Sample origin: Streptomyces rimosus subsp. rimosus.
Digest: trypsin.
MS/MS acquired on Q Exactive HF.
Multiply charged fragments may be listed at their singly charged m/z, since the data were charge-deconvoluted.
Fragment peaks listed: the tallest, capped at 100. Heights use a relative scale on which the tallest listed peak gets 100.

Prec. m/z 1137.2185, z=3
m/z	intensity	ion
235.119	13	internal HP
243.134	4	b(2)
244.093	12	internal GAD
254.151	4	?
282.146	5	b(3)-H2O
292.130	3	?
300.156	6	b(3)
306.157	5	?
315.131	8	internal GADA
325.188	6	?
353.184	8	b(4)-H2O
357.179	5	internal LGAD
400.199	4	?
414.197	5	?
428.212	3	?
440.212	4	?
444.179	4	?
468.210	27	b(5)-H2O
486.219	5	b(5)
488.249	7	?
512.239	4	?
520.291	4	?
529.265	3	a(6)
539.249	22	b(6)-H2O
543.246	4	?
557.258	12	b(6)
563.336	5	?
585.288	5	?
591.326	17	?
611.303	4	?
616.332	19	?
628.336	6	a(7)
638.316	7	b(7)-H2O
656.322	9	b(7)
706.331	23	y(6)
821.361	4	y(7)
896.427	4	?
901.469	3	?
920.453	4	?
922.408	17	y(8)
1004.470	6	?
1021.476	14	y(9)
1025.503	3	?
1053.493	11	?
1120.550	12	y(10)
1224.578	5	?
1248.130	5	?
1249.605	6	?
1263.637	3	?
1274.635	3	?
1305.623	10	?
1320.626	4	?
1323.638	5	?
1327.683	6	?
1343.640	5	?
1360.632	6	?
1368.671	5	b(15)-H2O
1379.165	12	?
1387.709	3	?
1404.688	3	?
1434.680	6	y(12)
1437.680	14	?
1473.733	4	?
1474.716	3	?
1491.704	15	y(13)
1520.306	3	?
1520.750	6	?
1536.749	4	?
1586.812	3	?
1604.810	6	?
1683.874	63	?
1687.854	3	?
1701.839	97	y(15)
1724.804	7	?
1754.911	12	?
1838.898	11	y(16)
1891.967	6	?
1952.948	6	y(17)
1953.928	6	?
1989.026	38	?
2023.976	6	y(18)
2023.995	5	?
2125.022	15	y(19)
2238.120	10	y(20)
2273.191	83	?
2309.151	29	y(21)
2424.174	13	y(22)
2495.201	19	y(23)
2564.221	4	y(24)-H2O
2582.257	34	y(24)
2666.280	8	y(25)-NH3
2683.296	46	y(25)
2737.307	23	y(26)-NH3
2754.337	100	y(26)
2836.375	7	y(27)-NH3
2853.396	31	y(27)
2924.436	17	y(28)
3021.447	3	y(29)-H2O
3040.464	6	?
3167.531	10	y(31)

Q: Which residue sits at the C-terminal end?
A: R, arginine.

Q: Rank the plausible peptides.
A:
  ELGADAVATSADALTANHPLGWQVVTDC(cam)TGNVR: almost certain, 99%

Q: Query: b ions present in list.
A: b2, b3, b5, b6 and b7.